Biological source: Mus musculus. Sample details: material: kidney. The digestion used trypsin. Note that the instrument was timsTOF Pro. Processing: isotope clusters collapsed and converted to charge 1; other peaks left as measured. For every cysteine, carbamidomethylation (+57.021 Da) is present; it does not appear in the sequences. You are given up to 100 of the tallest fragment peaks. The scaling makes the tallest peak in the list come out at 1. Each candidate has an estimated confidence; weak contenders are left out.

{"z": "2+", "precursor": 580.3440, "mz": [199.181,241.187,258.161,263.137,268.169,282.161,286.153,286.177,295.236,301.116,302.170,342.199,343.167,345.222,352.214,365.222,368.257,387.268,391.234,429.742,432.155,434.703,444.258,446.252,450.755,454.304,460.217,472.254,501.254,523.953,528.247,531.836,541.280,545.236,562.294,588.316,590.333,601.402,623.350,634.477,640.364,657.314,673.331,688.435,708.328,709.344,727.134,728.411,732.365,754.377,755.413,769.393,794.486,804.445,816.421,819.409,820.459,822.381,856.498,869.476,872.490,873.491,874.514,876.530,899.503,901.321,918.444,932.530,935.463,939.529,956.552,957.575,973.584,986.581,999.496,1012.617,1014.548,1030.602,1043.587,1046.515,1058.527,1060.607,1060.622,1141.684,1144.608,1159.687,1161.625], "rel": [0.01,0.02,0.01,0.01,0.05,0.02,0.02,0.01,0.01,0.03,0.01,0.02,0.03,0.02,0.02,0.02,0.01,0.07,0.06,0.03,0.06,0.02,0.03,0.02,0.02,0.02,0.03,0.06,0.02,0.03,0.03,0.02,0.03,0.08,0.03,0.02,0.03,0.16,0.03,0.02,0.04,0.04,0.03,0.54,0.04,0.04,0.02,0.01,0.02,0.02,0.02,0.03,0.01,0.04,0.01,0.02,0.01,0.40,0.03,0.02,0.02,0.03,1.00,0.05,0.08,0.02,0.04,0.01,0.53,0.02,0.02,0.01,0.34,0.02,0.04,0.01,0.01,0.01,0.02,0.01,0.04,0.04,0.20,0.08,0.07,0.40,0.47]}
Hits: {"VSVWSK[+86.0368]VLR": "90%"}
Formula: C54H90N14O14
Calculated mass: 1158.6761 Da
Intensity explained: 49%
Bonds covered: 7 of 8
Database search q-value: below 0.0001
Protein match: GEL complex subunit OPTI (Rab5if, Q9CQT9)
Species: Mus musculus
Order taken from the database: L8-R9
Peak annotations: internal VW-CO at 258.161; b3-H2O at 268.169; internal VW at 286.153; b3 at 286.177; internal SK[+86.0368] at 302.170; y3 at 387.268; a4 at 444.258; internal SVWS at 460.217; b4 at 472.254; b5-H2O at 541.280; y4 at 601.402; y5 at 688.435; b6-H2O at 755.413; y6-H2O at 856.498; b7 at 872.490; y6 at 874.514; y7-NH3 at 956.552; y7 at 973.584; y8-NH3 at 1043.587; y8 at 1060.622; precursor at 1159.687